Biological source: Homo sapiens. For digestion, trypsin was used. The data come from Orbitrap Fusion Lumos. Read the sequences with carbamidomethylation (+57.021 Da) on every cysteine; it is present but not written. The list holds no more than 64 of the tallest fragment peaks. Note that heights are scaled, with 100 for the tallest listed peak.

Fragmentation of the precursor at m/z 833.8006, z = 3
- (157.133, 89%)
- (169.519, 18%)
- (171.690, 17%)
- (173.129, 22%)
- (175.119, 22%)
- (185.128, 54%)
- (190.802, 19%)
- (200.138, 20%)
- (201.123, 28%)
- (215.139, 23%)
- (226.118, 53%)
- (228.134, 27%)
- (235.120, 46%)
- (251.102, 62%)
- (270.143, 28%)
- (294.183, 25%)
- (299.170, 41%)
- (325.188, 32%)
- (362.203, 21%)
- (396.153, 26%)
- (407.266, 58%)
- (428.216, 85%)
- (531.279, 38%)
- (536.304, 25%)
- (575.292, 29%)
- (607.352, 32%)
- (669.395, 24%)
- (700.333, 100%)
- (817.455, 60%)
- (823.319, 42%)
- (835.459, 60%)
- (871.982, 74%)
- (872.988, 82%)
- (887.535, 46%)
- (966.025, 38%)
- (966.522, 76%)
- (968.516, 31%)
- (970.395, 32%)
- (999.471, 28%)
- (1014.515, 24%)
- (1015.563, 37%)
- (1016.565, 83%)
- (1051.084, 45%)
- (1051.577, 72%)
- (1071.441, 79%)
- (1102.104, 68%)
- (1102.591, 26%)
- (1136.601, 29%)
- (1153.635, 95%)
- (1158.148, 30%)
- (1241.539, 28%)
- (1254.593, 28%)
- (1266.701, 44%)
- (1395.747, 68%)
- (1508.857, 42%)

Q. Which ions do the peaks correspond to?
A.
175.119	y1 +R
887.535	y8
1016.565	y9 +E
1153.635	y10 +H
1266.701	y11 +I
1395.747	y12 +E
1508.857	y13 +I
871.982	y15(2+) +PH
966.025	y17(2+) +TS
1015.563	y18(2+) +V
1051.084	y19(2+) +A
1158.148	y21(2+) +LT
185.128	b2 +AL
835.459	b16(2+)
1136.601	y10-NH3
157.133	a2
966.522	y17(2+) M+1
1051.577	y19(2+) M+1

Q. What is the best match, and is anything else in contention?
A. ALLTAVTSPHIEIHEGTILQTVR
Confidence: very high

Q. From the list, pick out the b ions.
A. b2 and b16.

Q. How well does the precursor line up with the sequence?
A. Against the calculated m/z of 833.8025, the error is -2.3 ppm.

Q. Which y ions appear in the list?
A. y1, y8, y9, y10, y11, y12, y13, y15, y17, y18, y19 and y21.

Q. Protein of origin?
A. Brefeldin A-inhibited guanine nucleotide-exchange protein 2 (ARFGEF2, Q9Y6D5), residues 142 to 164.